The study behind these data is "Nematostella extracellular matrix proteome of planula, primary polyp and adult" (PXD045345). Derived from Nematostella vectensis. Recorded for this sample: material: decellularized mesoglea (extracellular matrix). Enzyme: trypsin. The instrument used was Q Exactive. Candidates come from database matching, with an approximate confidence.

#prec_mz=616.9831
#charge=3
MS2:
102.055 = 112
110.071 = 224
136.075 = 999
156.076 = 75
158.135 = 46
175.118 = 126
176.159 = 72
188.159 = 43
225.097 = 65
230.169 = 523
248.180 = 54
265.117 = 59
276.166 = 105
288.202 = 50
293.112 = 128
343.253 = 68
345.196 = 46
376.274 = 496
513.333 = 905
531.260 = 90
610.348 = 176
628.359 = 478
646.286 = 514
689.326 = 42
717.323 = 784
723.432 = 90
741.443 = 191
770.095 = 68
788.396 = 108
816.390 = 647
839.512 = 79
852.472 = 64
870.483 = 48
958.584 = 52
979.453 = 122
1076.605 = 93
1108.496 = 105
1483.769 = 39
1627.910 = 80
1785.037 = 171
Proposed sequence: [TMT6plex]-DADDAVYELN[Deamidated]HK[TMT6plex], probability 99%
Mods: a TMT 6/10/11-plex tag on the N-terminus, deamidation on N10 and a TMT 6/10/11-plex tag on K12
Calculated monoisotopic mass: 1847.9307 Da
Mass error: -1.7 ppm
Bonds covered: 10 of 11
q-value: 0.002
From protein: RRM domain-containing protein (NEMVEDRAFT_v1g85456, A7RL13)
Organism: Nematostella vectensis
Neutral mass: 1847.927 Da
Labelled peaks: {"102.055": "immonium E", "110.071": "immonium H", "136.075": "immonium Y", "230.169": "whole tag", "265.117": "int(YE-CO)", "293.112": "int(YE)", "345.196": "b1", "376.274": "y1", "513.333": "y2", "531.260": "b3", "610.348": "y3-H2O", "628.359": "y3", "646.286": "b4", "689.326": "a5", "717.323": "b5", "723.432": "y4-H2O", "741.443": "y4", "788.396": "a6", "816.390": "b6", "852.472": "y5-H2O", "870.483": "y5", "979.453": "b7", "1108.496": "b8"}